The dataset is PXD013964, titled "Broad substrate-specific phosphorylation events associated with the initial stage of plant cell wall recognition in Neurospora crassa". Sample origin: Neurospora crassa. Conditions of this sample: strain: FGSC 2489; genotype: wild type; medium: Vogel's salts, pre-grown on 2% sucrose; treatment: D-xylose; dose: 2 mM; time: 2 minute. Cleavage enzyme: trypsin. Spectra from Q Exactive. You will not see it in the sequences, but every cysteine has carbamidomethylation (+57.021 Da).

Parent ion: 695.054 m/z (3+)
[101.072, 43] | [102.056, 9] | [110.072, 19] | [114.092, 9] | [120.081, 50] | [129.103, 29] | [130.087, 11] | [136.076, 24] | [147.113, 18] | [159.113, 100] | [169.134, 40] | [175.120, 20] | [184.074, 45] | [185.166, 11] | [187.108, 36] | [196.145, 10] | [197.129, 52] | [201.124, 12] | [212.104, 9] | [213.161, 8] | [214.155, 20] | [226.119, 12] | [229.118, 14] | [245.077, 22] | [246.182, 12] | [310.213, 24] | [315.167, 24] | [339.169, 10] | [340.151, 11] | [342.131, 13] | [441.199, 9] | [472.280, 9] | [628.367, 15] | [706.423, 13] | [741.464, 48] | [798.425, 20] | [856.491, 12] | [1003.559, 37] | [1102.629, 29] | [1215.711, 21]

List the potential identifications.
SVQIDEPVLVFDLRPEVK, high

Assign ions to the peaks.
imm. Q 101.072, imm. E 102.056, imm. F 120.081, y1-H2O 129.103, y1-NH3 130.087, y1 147.113, a2 159.113, int(PV-CO) 169.134, int(VL-CO) 185.166, b2 187.108, int(PV) 197.129, int(ID-CO) 201.124, int(VL) 213.161, int(ID) 229.118, int(DE) 245.077, y2 246.182, int(PVL) 310.213, b3 315.167, int(DEP) 342.131, int(DEPV) 441.199, y4 472.280, y12^2 706.423, y6 741.464, y7 856.491, y8 1003.559, y9 1102.629, y10 1215.711